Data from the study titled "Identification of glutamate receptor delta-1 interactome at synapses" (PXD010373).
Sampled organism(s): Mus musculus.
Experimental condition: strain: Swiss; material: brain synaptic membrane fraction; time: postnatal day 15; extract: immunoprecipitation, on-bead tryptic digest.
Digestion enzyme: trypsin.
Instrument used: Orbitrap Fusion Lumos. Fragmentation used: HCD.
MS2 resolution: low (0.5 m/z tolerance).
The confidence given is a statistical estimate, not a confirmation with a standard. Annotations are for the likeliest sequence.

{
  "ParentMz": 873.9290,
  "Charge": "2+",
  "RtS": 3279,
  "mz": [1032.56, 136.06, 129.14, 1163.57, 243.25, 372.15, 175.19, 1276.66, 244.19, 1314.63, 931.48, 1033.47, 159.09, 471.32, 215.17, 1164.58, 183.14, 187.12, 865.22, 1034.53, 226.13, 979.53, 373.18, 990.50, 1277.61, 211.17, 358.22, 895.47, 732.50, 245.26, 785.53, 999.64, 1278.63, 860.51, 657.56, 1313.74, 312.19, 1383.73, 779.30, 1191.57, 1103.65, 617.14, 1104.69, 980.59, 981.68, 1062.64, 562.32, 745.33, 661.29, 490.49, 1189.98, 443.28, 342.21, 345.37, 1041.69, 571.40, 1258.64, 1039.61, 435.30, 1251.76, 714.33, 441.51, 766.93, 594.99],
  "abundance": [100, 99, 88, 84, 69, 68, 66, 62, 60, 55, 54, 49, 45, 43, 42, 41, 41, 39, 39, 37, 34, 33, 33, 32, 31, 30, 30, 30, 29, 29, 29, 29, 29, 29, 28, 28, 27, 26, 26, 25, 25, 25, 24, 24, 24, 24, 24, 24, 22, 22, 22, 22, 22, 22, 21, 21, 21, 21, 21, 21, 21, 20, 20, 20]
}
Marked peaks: 175.19 [y1], 562.32 [y4], 661.29 [y5], 732.50 [y6], 860.51 [y7], 931.48 [y8], 1032.56 [y9], 1163.57 [y10], 1276.66 [y11], 243.25 [b2], 372.15 [b3], 471.32 [b4], 1314.63 [b12], 714.33 [y6-H2O], 1258.64 [y11-H2O], 215.17 [a2], 443.28 [a4], 865.22 [p-H2O²⁺], 1033.47 [y9 isotope], 1164.58 [y10 isotope], 1277.61 [y11 isotope]
Matches:
1. IEEVLMTAQAVEEER: 99%
Formula: C73H123N19O28S; Precursor error: -4.1 ppm; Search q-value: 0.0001; Protein: Rho guanine nucleotide exchange factor 12 (Arhgef12, Q8R4H2); Protein positions: 526-540; Measured neutral mass: 1745.843 Da; Stretches of unproven order: I1-E2